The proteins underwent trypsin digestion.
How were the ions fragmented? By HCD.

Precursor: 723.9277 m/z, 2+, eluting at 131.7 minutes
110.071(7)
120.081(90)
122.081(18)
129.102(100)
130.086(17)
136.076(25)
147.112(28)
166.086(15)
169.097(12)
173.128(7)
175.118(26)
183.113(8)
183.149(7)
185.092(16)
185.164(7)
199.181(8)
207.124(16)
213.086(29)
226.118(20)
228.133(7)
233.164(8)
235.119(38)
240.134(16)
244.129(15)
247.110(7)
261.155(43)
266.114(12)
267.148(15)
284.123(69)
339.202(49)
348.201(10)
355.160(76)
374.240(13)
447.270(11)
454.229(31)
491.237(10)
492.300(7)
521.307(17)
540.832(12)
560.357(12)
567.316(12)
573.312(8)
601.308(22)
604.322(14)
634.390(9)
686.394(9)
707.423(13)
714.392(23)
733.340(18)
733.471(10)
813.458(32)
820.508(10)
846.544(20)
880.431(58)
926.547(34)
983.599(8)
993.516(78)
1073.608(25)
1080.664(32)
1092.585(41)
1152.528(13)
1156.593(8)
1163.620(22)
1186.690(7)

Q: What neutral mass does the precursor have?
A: The calculation (m/z − 1.00728) × 2 returns 1445.841 Da.

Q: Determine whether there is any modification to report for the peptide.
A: Yes. Modification(s): cyclisation to pyroglutamate on the N-terminus.

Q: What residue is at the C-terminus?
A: Lysine [K].

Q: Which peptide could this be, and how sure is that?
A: (-17.03)-QVGVPHLVIFLNK [0.99]

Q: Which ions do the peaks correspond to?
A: 110.071 H immonium | 120.081 F immonium | 129.102 y1-H2O+ | 130.086 y1-NH3+ | 147.112 y1+ | 183.113 a2+ | 240.134 a3+ | 244.129 y2-NH3+ | 261.155 y2+ | 348.201 int(PHL) | 374.240 y3+ | 447.270 int(VPHL) | 492.300 y8++ | 521.307 y4+ | 540.832 y9++ | 560.357 int(PHLVI) | 573.312 a6+ | 601.308 b6+ | 634.390 y5+ | 686.394 a7+ | 707.423 int(PHLVIF) | 714.392 b7+ | 733.471 y6+ | 813.458 b8+ | 846.544 y7+ | 926.547 b9+ | 983.599 y8+ | 1073.608 b10+ | 1080.664 y9+ | 1186.690 b11+
Likely also present: DPAAVLFEINMAR/2 at m/z 723.88, with 175.118 y1+ | 213.086 b2+ | 284.123 b3+ | 355.160 b4+ | 454.229 b5+ | 491.237 y4+ | 567.316 b6+ | 604.322 y5+ | 880.431 y7+ | 993.516 y8+ | 1092.585 y9+ | 1163.620 y10+